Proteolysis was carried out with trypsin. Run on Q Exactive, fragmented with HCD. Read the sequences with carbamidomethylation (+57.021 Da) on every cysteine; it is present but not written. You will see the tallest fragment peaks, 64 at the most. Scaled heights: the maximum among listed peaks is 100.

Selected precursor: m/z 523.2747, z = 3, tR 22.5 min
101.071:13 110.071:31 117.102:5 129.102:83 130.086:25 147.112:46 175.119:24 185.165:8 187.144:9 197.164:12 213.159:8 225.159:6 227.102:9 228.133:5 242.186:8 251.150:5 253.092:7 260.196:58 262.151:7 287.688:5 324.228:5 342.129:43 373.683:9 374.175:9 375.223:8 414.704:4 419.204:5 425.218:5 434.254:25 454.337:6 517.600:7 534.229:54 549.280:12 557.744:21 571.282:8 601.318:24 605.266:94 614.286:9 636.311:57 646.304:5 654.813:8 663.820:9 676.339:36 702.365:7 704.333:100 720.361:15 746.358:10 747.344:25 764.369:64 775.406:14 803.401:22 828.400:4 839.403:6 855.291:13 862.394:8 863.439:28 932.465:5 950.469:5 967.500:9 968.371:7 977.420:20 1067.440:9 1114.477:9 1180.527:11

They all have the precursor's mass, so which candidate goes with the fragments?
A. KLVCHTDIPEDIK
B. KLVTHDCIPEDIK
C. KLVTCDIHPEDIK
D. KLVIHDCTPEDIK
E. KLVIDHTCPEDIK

Answer: D
Per candidate, the matched b and y ions number 11 for A, 10 for B, 10 for C, 16 for D and 14 for E.

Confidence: 0.99
Fragment matches: imm(H) 110.071 | y(1)-H2O 129.102 | y(1)-NH3 130.086 | y(1) 147.112 | b(2)-NH3 225.159 | b(2) 242.186 | y(2) 260.196 | b(5)-NH3++ 287.688 | b(3)-NH3 324.228 | internal-PED 342.129 | y(3) 375.223 | b(7)-NH3++ 425.218 | b(4) 454.337 | precursor-NH3+++ 517.600 | y(9)++ 557.744 | y(5) 601.318 | y(10)++ 614.286 | b(11)-NH3++ 646.304 | b(11)++ 654.813 | y(11)++ 663.820 | y(6) 702.365 | y(12)++ 720.361 | y(7) 862.394 | b(8)-NH3 950.469 | b(8) 967.500 | y(8) 977.420 | y(9) 1114.477